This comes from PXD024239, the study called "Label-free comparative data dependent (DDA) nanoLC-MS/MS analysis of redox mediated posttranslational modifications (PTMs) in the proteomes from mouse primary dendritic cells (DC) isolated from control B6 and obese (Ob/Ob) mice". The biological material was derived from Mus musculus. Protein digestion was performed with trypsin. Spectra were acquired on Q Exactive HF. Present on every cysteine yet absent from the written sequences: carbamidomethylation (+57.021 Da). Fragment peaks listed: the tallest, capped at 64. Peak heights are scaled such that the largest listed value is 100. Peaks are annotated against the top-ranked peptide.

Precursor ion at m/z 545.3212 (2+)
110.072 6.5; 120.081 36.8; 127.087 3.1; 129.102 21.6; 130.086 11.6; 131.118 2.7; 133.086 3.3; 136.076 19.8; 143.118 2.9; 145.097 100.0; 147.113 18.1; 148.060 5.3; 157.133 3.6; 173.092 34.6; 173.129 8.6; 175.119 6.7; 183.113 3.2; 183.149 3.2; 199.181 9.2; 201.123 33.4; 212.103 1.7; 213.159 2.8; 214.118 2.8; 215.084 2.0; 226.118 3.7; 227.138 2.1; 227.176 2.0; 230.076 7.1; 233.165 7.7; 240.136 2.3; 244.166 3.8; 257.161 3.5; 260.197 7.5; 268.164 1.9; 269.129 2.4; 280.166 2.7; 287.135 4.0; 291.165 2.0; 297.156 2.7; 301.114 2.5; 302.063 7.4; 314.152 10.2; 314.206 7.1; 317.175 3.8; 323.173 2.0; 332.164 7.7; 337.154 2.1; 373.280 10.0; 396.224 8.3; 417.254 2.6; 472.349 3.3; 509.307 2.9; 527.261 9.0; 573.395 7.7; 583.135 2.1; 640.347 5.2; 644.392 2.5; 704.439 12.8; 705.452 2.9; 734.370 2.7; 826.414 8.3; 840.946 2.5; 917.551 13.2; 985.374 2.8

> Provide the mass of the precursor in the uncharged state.
1088.628 Da, which is the difference m/z − 1.00728 multiplied by 2.

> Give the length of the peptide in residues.
11 amino acid residues.

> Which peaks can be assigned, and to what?
147.113 -> y1; 260.197 -> y2; 373.280 -> y3; 472.349 -> y4; 573.395 -> y5; 704.439 -> y6; 917.551 -> y9; 173.092 -> b2; 287.135 -> b4; 129.102 -> y1-18; 130.086 -> y1-17; 212.103 -> b3-18; 145.097 -> a2; 173.129 -> int(TV-28); 183.113 -> int(TV-18); 199.181 -> int(LI-28); 201.123 -> int(TV); 213.159 -> int(VL); 214.118 -> int(GGV); 227.176 -> int(LI); 314.152 -> int(VMT-18); 314.206 -> int(TVL); 332.164 -> int(VMT)

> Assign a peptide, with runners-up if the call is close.
* TAGGVMTVLIK	0.99

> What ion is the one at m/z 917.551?
The m/z 917.551 peak is y9, meaning the last 9 residues (GGVMTVLIK), charge 1+.